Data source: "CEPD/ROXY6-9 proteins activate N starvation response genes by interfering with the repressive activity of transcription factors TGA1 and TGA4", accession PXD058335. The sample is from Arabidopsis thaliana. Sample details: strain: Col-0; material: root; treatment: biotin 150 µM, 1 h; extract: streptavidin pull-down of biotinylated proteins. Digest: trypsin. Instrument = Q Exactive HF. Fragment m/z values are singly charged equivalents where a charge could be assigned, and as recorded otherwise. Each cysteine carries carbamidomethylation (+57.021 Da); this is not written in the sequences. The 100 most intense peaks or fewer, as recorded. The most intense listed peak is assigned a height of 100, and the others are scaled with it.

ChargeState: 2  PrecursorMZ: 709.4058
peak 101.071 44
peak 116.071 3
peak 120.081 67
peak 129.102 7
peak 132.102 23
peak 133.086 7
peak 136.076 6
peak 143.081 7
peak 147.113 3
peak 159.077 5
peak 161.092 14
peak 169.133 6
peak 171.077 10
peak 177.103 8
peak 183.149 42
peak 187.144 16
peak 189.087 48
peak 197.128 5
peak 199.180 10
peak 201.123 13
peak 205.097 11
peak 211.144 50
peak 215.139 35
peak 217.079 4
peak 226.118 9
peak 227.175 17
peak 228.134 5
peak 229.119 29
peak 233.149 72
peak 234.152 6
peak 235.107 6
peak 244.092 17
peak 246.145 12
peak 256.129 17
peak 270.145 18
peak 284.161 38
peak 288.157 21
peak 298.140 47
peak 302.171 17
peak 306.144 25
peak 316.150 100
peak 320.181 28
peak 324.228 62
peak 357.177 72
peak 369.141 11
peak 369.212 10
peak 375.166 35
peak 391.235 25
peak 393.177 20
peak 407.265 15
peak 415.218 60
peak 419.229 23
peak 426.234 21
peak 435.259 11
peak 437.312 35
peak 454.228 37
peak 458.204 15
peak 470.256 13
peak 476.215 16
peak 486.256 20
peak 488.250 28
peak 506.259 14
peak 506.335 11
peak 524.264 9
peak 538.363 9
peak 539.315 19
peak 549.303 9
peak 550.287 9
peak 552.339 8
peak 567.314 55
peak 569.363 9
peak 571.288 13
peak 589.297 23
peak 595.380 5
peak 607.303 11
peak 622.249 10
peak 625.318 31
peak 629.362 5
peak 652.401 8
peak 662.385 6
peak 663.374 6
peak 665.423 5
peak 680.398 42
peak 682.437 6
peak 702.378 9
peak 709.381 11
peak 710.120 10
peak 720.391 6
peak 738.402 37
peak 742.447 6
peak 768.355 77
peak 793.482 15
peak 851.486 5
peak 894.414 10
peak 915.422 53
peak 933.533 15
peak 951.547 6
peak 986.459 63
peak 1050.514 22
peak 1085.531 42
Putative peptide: LDQPIILTGFSTL [90%]
Formula: C66H108N14O20; Calculated monoisotopic mass: 1416.7864 Da; Precursor error: +7.5 ppm; Backbone bonds with an ion: 10 of 12; Specificity: one end was not made by the enzyme; Order not shown by the fragments: L1-D2, T8-G9
Assigned peaks:
ion	m/z
y2	233.149
b3	357.177
immonium F	120.081
PII internal	324.228
b5	567.314
immonium Q	101.071
b6	680.398
y7	738.402
b4	454.228
PIIL internal	437.312
y2-H2O	215.139
y6	625.318
b2	229.119
y3	320.181
TGF internal	306.144
y1	132.102
LTGF internal	419.229
a4	426.234
TGFS internal	393.177
a5	539.315
y3-H2O	302.171
b9-H2O	933.533
b7	793.482
y5-H2O	506.259
a2	201.123
y6-H2O	607.303
PIILT internal	538.363
b5-NH3	550.287
b5-H2O	549.303
a6	652.401
y7-H2O	720.391
b9	951.547
y2 13C	234.152
b6-H2O	662.385
b6-NH3	663.374
PIILTG internal	595.380
y8	851.486